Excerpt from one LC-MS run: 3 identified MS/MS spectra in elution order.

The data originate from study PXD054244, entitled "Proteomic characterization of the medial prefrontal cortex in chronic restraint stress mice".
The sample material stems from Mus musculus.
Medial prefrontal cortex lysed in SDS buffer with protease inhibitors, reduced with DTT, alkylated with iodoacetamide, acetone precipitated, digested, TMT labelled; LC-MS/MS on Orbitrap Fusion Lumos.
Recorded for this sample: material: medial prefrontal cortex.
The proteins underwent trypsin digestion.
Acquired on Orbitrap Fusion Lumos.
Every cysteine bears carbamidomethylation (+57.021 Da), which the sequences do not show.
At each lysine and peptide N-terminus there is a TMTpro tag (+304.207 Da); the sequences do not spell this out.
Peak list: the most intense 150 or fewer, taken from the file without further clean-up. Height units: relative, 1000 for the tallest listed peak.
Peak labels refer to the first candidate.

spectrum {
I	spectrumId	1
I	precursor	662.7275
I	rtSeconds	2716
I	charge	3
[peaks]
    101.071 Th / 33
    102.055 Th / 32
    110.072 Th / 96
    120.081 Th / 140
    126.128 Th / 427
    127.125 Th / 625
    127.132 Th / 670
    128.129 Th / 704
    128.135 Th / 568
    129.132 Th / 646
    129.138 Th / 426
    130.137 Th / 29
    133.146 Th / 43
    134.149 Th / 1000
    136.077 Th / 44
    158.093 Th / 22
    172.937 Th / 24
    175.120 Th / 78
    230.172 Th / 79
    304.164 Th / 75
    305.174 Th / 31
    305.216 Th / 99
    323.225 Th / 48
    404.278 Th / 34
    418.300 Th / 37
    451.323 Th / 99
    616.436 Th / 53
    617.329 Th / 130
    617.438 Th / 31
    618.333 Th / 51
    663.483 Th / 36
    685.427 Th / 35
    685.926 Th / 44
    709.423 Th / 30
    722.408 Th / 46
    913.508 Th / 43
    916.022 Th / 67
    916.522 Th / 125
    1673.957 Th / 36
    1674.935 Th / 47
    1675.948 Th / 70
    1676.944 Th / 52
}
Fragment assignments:
102.055 → E immonium
126.128 → tag reporter
127.125 → tag reporter
127.132 → tag reporter
128.129 → tag reporter
128.135 → tag reporter
129.132 → tag reporter
129.138 → tag reporter
130.137 → tag reporter
133.146 → tag reporter
134.149 → tag reporter
136.077 → Y immonium
158.093 → y1-NH3
175.120 → y1
304.164 → y2
305.216 → intact tag
418.300 → b1
617.329 → y5
618.333 → y5 isotope
685.427 → b7²⁺
685.926 → b7²⁺ isotope
709.423 → b4
ID: LYAGLKDLAEER, probability 0.90
Modifications: only the fixed ones
Mass error: +8.2 ppm
Explained intensity: 83%
Species: Mus musculus

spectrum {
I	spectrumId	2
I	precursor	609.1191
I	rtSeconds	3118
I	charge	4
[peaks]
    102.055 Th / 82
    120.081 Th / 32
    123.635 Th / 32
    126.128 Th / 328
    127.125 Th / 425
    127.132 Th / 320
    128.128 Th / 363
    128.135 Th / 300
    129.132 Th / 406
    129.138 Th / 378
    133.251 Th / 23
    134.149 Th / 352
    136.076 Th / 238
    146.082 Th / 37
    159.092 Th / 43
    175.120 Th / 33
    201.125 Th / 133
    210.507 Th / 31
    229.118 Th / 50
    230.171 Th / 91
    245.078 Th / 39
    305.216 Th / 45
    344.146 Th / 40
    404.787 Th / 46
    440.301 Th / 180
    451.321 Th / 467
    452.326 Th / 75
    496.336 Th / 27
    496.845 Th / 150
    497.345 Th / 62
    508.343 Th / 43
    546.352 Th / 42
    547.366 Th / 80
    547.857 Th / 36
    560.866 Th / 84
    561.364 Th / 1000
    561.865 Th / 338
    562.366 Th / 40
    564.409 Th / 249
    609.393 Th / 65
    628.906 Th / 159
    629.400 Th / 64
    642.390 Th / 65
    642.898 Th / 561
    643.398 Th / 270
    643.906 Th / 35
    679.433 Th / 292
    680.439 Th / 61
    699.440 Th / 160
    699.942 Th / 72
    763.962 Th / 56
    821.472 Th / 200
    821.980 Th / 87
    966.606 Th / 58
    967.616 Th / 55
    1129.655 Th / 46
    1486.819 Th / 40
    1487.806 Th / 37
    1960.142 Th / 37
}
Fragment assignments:
102.055 → E immonium
126.128 → tag reporter
127.125 → tag reporter
127.132 → tag reporter
128.128 → tag reporter
128.135 → tag reporter
129.132 → tag reporter
129.138 → tag reporter
134.149 → tag reporter
136.076 → Y immonium
201.125 → internal DI-CO
229.118 → internal DI
245.078 → internal ED
305.216 → intact tag
344.146 → internal DID
404.787 → b2²⁺
440.301 → b3²⁺
451.321 → y1
452.326 → y1 isotope
496.845 → b4²⁺
497.345 → b4²⁺ isotope
561.364 → b5²⁺
561.865 → b5²⁺ isotope
562.366 → b5²⁺ 2nd isotope
564.409 → y2
642.898 → b6²⁺
643.398 → b6²⁺ isotope
679.433 → y3
680.439 → y3 isotope
699.440 → b7²⁺
699.942 → b7²⁺ isotope
763.962 → b8²⁺
821.472 → b9²⁺
821.980 → b9²⁺ isotope
ID: KAALEYLEDIDLK, probability 0.99
Modifications: only the fixed ones
Mass error: +5.1 ppm
Explained intensity: 86%
Species: Mus musculus

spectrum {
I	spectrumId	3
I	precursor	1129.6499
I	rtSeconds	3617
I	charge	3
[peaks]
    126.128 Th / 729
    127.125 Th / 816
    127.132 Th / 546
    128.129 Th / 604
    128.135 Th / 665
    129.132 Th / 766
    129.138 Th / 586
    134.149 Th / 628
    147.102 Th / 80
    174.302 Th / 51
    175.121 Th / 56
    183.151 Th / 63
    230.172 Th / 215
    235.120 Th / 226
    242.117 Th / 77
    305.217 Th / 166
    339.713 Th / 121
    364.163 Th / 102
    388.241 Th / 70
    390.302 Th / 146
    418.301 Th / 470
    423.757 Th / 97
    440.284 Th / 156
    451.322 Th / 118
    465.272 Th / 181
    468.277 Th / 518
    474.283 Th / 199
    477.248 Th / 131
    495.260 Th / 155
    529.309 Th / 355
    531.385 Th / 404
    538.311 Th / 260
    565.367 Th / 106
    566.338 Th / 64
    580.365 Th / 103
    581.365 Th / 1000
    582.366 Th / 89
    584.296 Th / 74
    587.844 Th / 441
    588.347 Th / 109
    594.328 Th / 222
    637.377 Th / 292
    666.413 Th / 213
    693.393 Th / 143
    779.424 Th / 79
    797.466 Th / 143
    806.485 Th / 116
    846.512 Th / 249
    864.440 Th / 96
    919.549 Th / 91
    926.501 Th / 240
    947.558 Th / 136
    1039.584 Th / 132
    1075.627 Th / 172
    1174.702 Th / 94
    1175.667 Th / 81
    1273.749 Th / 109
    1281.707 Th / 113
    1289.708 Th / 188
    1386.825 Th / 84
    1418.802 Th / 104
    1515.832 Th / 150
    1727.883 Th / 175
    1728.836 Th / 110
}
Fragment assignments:
126.128 → tag reporter
127.125 → tag reporter
127.132 → tag reporter
128.129 → tag reporter
128.135 → tag reporter
129.132 → tag reporter
129.138 → tag reporter
134.149 → tag reporter
305.217 → intact tag
364.163 → internal PHE
440.284 → a1
451.322 → y1
468.277 → b1
477.248 → internal LPHE
495.260 → internal PPATQ
565.367 → y2
581.365 → b2
582.366 → b2 isotope
594.328 → internal PPATQV
666.413 → y3
797.466 → y4
846.512 → b5
926.501 → y5
947.558 → b6
1039.584 → y6
1075.627 → b7
1174.702 → b8
1273.749 → b9
1281.707 → y8
1386.825 → b10
1515.832 → y10
ID: YLPPATQVVLISATLPHEILEMTNK, probability 0.99
Modifications: only the fixed ones
Mass error: +2.9 ppm
Explained intensity: 65%